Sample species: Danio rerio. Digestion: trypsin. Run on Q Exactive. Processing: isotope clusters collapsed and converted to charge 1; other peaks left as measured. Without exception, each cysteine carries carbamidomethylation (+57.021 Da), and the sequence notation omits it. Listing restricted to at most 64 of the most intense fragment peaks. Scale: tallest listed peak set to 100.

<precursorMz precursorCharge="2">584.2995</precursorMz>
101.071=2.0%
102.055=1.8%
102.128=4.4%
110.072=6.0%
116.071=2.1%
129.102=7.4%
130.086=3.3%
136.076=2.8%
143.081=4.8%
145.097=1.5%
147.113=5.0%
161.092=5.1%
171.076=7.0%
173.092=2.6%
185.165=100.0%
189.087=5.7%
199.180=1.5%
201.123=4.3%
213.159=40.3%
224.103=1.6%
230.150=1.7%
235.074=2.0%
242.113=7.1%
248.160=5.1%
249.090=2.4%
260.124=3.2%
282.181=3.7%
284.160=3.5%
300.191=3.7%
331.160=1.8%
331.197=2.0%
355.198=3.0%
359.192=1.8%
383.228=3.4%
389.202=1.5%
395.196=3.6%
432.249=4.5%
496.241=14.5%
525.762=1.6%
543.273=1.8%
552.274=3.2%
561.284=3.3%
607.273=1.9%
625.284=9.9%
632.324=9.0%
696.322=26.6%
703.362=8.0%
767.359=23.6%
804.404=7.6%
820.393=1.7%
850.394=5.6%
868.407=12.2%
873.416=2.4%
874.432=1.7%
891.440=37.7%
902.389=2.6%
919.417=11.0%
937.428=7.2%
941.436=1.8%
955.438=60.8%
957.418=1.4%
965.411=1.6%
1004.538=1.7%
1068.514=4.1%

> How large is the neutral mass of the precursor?
The neutral mass is 1166.584 Da, from (m/z − 1.00728) × 2.

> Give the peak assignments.
| m/z | ion |
|---|---|
| 102.055 | imm(E) |
| 129.102 | y1-H2O |
| 130.086 | y1-NH3 |
| 143.081 | internal AA |
| 145.097 | internal TA-CO |
| 147.113 | y1 |
| 161.092 | internal ST-CO |
| 171.076 | internal ST-H2O |
| 173.092 | internal TA |
| 185.165 | a2 |
| 189.087 | internal ST |
| 201.123 | internal LS |
| 213.159 | b2 |
| 230.150 | y2-H2O |
| 242.113 | internal STA-H2O |
| 248.160 | y2 |
| 249.090 | internal TM(+15.99) |
| 260.124 | internal STA |
| 282.181 | b3-H2O |
| 300.191 | b3 |
| 331.160 | internal STAA |
| 331.197 | y3-CH4SO |
| 383.228 | b4-H2O |
| 395.196 | y3 |
| 496.241 | y4 |
| 525.762 | y10-H2O++ |
| 561.284 | y5-CH4SO |
| 607.273 | y5-H2O |
| 625.284 | y5 |
| 632.324 | y6-CH4SO |
| 696.322 | y6 |
| 703.362 | y7-CH4SO |
| 767.359 | y7 |
| 804.404 | y8-CH4SO |
| 850.394 | y8-H2O |
| 868.407 | y8 |
| 891.440 | y9-CH4SO |
| 937.428 | y9-H2O |
| 955.438 | y9 |
| 1068.514 | y10 |

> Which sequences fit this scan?
VLSTAAETM(+15.99)TK (confidence 0.99)

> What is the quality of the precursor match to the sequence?
m/z (calc) = 584.2999; error = -0.7 ppm.

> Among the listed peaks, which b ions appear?
b2 and b3.